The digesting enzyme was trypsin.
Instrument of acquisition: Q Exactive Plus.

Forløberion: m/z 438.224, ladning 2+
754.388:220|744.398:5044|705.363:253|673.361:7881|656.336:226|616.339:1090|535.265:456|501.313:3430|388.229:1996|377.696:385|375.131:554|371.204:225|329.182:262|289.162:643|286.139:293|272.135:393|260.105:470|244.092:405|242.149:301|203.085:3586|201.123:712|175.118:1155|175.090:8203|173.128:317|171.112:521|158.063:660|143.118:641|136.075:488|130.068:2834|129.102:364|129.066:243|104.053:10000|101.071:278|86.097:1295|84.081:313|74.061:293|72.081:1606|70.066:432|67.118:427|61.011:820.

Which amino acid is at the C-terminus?
R, arginine.

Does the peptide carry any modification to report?
None.

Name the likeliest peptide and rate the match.
MAGDIVNR, almost certain, 99%

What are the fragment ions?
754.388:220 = n/a|744.398:5044 = y7|705.363:253 = n/a|673.361:7881 = y6|656.336:226 = y6-NH3|616.339:1090 = y5|535.265:456 = n/a|501.313:3430 = y4|388.229:1996 = y3|377.696:385 = n/a|375.131:554 = b4|371.204:225 = y3-NH3|329.182:262 = n/a|289.162:643 = y2|286.139:293 = internal GDI|272.135:393 = y2-NH3|260.105:470 = b3|244.092:405 = internal AGD|242.149:301 = n/a|203.085:3586 = b2|201.123:712 = n/a|175.118:1155 = y1|175.090:8203 = a2|173.128:317 = n/a|171.112:521 = n/a|158.063:660 = n/a|143.118:641 = n/a|136.075:488 = n/a|130.068:2834 = n/a|129.102:364 = n/a|129.066:243 = internal AG|104.053:10000 = imm(M)|101.071:278 = internal AG-CO|86.097:1295 = imm(L/I)|84.081:313 = n/a|74.061:293 = n/a|72.081:1606 = imm(V)|70.066:432 = n/a|67.118:427 = n/a|61.011:820 = n/a.

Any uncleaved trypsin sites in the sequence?
The peptide contains none.